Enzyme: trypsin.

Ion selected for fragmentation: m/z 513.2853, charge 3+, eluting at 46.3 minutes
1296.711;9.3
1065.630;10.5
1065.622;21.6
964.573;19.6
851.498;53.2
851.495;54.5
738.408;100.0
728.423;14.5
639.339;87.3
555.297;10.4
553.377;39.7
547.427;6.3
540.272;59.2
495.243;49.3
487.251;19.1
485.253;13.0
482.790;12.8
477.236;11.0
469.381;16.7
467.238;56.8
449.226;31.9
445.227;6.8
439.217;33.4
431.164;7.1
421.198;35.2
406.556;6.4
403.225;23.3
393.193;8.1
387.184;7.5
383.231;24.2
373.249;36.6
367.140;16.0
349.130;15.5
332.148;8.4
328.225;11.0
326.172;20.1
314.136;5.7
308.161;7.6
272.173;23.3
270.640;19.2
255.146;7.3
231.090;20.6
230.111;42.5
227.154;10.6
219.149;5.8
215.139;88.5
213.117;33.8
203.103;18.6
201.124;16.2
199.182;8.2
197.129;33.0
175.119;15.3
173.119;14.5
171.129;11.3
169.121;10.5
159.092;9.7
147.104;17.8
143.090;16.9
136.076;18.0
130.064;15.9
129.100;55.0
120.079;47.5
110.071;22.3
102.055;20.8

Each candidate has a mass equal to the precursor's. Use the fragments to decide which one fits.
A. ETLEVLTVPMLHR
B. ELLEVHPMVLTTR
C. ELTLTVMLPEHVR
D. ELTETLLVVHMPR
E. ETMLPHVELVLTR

Candidate D. Matched b and y ions stand at 2 for A, 2 for B, 1 for C, 10 for D and 1 for E.

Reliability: 99%
Fragment annotation:
y1 +R	175.119
y2 +P	272.173
y4 +HM	540.272
y4^2	270.640
y5 +V	639.339
y6 +V	738.408
y7 +L	851.495
y8 +L	964.573
y8^2	482.790
y9 +T	1065.622
y2-NH3	255.146
b3-H2O	326.172
a1	102.055
a2	215.139
TLL internal	328.225
LTET internal	445.227
imm H	110.071